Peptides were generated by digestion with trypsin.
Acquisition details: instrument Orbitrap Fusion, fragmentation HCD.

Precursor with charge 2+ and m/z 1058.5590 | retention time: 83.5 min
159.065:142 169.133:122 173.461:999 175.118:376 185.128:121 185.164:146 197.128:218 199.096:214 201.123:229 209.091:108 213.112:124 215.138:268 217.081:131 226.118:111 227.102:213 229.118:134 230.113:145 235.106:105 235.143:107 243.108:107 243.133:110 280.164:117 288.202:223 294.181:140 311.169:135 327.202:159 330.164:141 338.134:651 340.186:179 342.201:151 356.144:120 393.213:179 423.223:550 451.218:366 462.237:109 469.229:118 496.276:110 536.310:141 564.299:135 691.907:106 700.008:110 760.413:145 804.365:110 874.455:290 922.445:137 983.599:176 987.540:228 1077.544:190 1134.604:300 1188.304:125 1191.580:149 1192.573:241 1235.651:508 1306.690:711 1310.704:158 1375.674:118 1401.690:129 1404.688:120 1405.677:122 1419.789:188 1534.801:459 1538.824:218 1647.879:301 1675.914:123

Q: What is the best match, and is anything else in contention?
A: EPEIIDLATFLNNMGAVIR
Estimated confidence: 0.99

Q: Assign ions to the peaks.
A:
ion	m/z
y1	175.118
y2	288.202
y7	760.413
y8	874.455
y9	987.540
y10	1134.604
y11	1235.651
y12	1306.690
y14	1534.801
y15	1647.879
b2	227.102
b3	356.144
b4	469.229
b2-H2O	209.091
b3-H2O	338.134
b4-H2O	451.218
b5-H2O	564.299
internal-LA	185.128
internal-ID-CO	201.123
internal-EI-CO	215.138
internal-ID	229.118
internal-EI	243.133
internal-PEI	340.186
internal-IID	342.201

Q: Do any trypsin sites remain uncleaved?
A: No missed cleavages.

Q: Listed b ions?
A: b2, b3 and b4.

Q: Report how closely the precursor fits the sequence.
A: The deviation from the calculated m/z of 1058.5590 is 0.0 ppm.

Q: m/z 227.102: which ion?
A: At m/z 227.102: b2, corresponding to the first 2 residues (EP), charge 1+.